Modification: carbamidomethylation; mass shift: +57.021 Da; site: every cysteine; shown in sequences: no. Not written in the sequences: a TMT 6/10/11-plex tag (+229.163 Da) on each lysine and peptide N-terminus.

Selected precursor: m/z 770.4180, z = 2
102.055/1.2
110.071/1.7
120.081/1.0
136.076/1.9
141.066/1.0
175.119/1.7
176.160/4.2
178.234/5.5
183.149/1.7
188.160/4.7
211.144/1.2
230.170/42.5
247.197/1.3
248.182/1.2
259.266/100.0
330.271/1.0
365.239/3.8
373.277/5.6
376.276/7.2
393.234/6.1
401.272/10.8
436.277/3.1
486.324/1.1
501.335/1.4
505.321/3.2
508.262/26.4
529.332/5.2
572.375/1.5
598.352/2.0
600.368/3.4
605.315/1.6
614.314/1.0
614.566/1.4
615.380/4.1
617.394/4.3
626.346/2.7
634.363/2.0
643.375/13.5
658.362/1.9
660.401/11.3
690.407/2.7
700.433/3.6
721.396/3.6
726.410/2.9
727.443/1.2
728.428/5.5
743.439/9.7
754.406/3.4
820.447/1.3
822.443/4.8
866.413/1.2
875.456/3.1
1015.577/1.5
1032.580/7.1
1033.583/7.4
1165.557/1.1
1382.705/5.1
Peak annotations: 376.276 y1; 505.321 y2; 634.363 y3; 721.396 y4; 822.443 y5; 1032.580 y7; 393.234 b1; 508.262 b2; 605.315 b3; 365.239 a1; 102.055 imm. E; 136.076 imm. Y; 230.170 cleaved tag; 1033.583 y7 isotope
Best match: YDPLTSEEK (almost certain)
Mods: only the fixed ones | Molecular formula: C63[13C]8H112N12[15N]2O23 | Monoisotopic mass: 1538.8234 Da | Error: -1.3 ppm | Share of listed intensity explained: 33% | Backbone bonds with an ion: 8 of 8 | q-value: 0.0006 | Taxon: Bacillus subtilis | Neutral mass: 1538.821 Da | Stretches of unproven order: none

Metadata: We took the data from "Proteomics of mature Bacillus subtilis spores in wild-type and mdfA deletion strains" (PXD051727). Species of origin: Bacillus subtilis PY79. Proteolysis: trypsin. Spectra from Orbitrap Fusion.